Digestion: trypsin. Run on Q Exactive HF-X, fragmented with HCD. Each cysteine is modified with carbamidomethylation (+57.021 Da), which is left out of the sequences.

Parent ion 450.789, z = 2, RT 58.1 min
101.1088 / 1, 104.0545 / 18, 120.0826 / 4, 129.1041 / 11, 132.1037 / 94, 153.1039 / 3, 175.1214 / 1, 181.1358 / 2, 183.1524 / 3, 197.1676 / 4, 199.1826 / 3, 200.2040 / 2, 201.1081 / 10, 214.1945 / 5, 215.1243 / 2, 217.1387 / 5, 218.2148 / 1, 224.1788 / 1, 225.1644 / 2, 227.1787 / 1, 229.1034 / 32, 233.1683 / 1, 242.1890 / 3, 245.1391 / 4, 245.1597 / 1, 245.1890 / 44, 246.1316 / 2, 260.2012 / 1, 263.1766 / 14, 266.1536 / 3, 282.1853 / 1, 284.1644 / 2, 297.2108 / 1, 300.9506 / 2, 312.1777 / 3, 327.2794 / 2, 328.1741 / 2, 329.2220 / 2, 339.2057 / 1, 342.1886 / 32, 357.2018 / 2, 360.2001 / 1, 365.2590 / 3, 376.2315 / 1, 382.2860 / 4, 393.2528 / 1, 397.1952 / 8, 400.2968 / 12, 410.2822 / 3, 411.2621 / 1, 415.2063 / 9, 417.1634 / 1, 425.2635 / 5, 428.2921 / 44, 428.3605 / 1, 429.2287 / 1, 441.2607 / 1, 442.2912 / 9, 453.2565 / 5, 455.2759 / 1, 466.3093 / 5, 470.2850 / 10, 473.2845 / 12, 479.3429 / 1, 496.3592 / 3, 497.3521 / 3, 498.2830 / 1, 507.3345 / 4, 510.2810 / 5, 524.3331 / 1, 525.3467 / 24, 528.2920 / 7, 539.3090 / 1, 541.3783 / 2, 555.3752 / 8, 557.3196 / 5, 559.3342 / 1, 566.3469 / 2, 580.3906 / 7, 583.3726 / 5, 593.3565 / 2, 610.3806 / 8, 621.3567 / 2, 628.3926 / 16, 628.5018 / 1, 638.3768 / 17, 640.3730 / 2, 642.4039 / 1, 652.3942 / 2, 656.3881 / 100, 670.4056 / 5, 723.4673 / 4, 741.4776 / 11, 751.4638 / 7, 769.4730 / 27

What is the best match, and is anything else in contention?
KISVPMLL
Confidence: near certain
Also possible: n/a

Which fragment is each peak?
101.1088,a_1
104.0545,imm M
132.1037,y_1
201.1081,internal PM-CO
214.1945,a_2
224.1788,b_2-H2O
225.1644,b_2-NH3
227.1787,y_2-H2O
229.1034,internal PM
242.1890,b_2
245.1890,y_2
263.1766,b_5^2+
266.1536,internal SVP-H2O
284.1644,internal SVP
328.1741,internal VPM
329.2220,b_3
342.1886,internal PML
376.2315,y_3
400.2968,a_4
410.2822,b_4-H2O
411.2621,b_4-NH3
415.2063,internal SVPM
428.2921,b_4
441.2607,internal VPML
455.2759,y_4-H2O
473.2845,y_4
497.3521,a_5
507.3345,b_5-H2O
525.3467,b_5
628.3926,a_6
638.3768,b_6-H2O
656.3881,b_6
741.4776,a_7
751.4638,b_7-H2O
769.4730,b_7

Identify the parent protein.
Thioesterase (RAK27_02505, A0AAW9JLU3, Carnobacterium maltaromaticum), residues 22 to 29.